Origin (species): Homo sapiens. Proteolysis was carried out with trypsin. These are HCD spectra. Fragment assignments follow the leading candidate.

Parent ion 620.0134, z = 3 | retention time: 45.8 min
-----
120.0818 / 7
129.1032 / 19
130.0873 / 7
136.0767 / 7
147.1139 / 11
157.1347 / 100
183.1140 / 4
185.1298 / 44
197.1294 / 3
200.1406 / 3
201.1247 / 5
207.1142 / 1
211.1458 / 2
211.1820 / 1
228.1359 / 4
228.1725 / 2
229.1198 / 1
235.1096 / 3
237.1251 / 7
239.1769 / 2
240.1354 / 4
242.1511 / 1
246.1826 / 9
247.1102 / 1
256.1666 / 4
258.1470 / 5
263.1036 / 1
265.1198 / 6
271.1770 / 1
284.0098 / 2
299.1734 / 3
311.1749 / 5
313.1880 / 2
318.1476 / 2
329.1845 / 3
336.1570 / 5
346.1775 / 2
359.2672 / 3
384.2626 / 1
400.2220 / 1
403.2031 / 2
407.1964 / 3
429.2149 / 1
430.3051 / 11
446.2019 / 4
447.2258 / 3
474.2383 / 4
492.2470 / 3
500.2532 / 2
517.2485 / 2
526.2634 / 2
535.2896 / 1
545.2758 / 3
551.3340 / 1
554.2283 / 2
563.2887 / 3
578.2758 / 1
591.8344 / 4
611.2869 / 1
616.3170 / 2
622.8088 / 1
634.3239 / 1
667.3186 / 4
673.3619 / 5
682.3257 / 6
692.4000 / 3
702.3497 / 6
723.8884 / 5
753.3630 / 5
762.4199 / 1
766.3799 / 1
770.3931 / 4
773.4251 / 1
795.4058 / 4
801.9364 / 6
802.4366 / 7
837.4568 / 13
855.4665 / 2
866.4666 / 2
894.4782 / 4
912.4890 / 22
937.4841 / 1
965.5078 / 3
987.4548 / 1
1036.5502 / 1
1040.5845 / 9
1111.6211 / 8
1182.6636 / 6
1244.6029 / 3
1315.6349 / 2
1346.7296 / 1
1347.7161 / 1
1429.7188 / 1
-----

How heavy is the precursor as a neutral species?
Neutral mass = 3 × (m/z − 1.00728) = 1857.018 Da.

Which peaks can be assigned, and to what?
* 147.11 = y(1) +K
* 246.18 = y(2) +V
* 359.27 = y(3) +L
* 430.31 = y(4) +A
* 692.40 = y(6) +FD
* 855.47 = y(7) +Y
* 912.49 = y(8) +G
* 1040.58 = y(9) +K
* 1111.62 = y(10) +A
* 1182.66 = y(11) +A
* 591.83 = y(11)^2
* 673.36 = y(12)^2 +Y
* 723.89 = y(13)^2 +T
* 773.43 = y(14)^2 +V
* 801.94 = y(15)^2 +G
* 837.46 = y(16)^2 +A
* 185.13 = b(2) +AL
* 256.17 = b(3) +A
* 313.19 = b(4) +G
* 129.10 = y(1)-H2O
* 130.09 = y(1)-NH3
* 894.48 = y(8)-H2O
* 157.13 = a(2)
* 228.17 = a(3)
* 183.11 = VT-H2O internal
* 200.14 = AK internal
* 201.12 = VT internal
* 207.11 = YA-CO internal
* 228.14 = AGV internal
* 235.11 = YA internal
* 237.13 = TY-CO internal
* 240.14 = GVT-H2O internal
* 242.15 = LAG internal
* 247.11 = TY-H2O internal
* 258.15 = GVT internal
* 263.10 = FD internal
* 265.12 = TY internal
* 271.18 = AAK internal
* 318.15 = TYA-H2O internal
* 329.18 = AGVT internal
* 336.16 = TYA internal
* 407.20 = TYAA internal
* 447.23 = FDAL internal
* 120.08 = immonium F
* 136.08 = immonium Y
* 802.44 = y(15)^2 13C

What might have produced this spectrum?
ALAGVTYAAKGYFDALVK
How sure: very high